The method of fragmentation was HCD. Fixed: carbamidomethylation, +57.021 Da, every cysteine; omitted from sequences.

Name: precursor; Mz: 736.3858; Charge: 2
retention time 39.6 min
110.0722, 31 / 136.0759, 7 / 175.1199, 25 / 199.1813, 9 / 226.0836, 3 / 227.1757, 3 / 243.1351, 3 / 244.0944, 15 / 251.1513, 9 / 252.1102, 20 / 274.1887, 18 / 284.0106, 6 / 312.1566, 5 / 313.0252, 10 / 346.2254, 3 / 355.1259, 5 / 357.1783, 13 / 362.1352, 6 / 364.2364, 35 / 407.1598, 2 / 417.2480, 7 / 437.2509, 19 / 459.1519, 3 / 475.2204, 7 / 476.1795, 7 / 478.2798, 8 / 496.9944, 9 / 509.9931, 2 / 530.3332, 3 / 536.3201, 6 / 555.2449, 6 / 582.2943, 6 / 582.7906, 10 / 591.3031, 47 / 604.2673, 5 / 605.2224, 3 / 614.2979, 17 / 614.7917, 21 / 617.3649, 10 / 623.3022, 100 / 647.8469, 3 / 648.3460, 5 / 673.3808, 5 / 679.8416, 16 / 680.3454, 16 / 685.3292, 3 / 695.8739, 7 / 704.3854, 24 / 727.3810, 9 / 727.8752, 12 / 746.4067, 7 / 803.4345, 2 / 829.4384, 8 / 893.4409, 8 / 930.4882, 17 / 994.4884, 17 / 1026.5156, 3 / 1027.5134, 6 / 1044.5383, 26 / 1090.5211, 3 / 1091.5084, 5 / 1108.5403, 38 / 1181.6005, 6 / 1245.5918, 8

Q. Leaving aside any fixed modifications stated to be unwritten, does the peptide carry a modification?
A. Yes. On the peptide: oxidation on M6.

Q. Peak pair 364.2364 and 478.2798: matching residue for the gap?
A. Difference 114.0434, in line with asparagine (N) (residue mass 114.0429).

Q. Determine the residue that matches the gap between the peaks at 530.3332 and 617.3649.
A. It works out to 87.0317, which fits serine (S) (residue mass 87.0320).

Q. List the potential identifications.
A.
1. ILHNTM(ox)ESLLER - 0.99

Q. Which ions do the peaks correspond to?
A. imm H at 110.0722 | y1 at 175.1199 | a2 at 199.1813 | b2 at 227.1757 | internal-LE at 243.1351 | internal-LH at 251.1513 | internal-HN at 252.1102 | b3-18 at 346.2254 | b3 at 364.2364 | y3 at 417.2480 | b4 at 478.2798 | y4 at 530.3332 | y10-64^2 at 591.3031 | y10-18^2 at 614.2979 | y10-17^2 at 614.7917 | y5 at 617.3649 | y10^2 at 623.3022 | y11-64^2 at 647.8469 | y11^2 at 679.8416 | y11^2 isotope at 680.3454 | p-64^2 at 704.3854 | p-18^2 at 727.3810 | p-17^2 at 727.8752 | y6 at 746.4067 | y7 at 893.4409 | y8-64 at 930.4882 | y8 at 994.4884 | y9-64 at 1044.5383 | y9-18 at 1090.5211 | y9-17 at 1091.5084 | y9 at 1108.5403 | y10-64 at 1181.6005 | y10 at 1245.5918